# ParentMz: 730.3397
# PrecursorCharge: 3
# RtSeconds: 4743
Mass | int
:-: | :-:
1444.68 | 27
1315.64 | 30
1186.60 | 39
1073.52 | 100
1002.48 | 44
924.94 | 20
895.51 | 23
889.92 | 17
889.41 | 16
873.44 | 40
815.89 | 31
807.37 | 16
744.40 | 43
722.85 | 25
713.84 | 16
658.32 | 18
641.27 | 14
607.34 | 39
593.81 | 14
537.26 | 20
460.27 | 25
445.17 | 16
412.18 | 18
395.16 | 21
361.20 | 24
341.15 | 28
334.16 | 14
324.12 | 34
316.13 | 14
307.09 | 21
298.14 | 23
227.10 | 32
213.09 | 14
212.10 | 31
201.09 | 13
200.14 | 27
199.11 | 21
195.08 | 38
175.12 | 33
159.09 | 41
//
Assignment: NPEAFWEEIAEEHFVWR
How sure: 99%
PTMs: none
Elemental formula: C103H137N25O29
Calculated mass: 2188.0014 Da
Explained intensity: 86%
Cleavages seen: 15 of 16
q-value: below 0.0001
Observed mass: 2187.997 Da
Peaks accounted for: W immonium = 159.09, y1 = 175.12, b2-NH3 = 195.08, internal-PE-CO = 199.11, internal-EA = 201.09, b2 = 212.10, internal-PE = 227.10, internal-PEA = 298.14, internal-WE = 316.13, b3-NH3 = 324.12, internal-FW = 334.16, b3 = 341.15, y2 = 361.20, b4-NH3 = 395.16, b4 = 412.18, y3 = 460.27, y8++ = 537.26, y9++ = 593.81, y4 = 607.34, y10++ = 658.32, y11-H2O++ = 713.84, y11++ = 722.85, y5 = 744.40, y12-NH3++ = 807.37, y12++ = 815.89, y6 = 873.44, y14++ = 924.94, y7 = 1002.48, y8 = 1073.52, y9 = 1186.60, y10 = 1315.64, y11 = 1444.68

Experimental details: The sample comes from Maribacter sp. MAR_2009_72. The sample: strain: MAR_2009_72 (DSM 29384); material: cells; medium: HaHa_100V with 0.3 g/L casamino acids; treatment: galactose; dose: 2 g/L; time: harvest at OD600 0.25. Protein cleavage by trypsin. Measured on Q Exactive HF (HCD).